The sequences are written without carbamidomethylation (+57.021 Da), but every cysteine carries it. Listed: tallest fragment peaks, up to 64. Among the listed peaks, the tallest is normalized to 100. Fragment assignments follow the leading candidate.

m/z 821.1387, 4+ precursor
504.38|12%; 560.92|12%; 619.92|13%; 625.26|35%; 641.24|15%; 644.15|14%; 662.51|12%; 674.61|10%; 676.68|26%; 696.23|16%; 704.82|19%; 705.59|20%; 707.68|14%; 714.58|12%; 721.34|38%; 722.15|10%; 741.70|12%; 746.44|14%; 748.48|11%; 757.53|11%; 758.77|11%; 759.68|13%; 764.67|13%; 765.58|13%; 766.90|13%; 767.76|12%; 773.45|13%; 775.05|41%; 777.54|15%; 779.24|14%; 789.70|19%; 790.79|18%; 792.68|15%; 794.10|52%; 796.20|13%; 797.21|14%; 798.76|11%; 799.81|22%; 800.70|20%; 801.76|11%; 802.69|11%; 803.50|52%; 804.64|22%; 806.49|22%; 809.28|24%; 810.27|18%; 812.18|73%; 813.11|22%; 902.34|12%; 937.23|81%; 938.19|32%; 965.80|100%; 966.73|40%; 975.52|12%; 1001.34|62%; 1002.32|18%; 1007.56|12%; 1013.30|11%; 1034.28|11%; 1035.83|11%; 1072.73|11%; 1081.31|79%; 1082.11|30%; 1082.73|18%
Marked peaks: 777.54 (y6); 1034.28 (y8 +PC); 965.80 (y17^2); 1001.34 (y18^2 +A); 1081.31 (y19^2 +C); 721.34 (y19^3); 746.44 (b7); 1007.56 (b9 +CT); 504.38 (b9^2); 560.92 (b10^2 +L); 625.26 (y16^3 or y10^2); 937.23 (y7 or y16^2)
Shortlist:
  VVHELPACTLCAGPLEDAVTIPCGHTFCR at M+1	0.40
  VVHELPACTLCAGPLEDAVTIPCGHTFCR[+0.9840]	0.05

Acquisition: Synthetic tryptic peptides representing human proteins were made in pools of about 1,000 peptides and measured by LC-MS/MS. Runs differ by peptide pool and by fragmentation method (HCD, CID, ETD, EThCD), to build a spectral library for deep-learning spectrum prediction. Sample conditions: run type: standard; material: synthetic tryptic peptide pool. How were the spectra acquired? On Orbitrap Fusion ETD, using CID. Fragments were measured at unit resolution, so match them within 0.5 m/z. Source: synthetic peptides.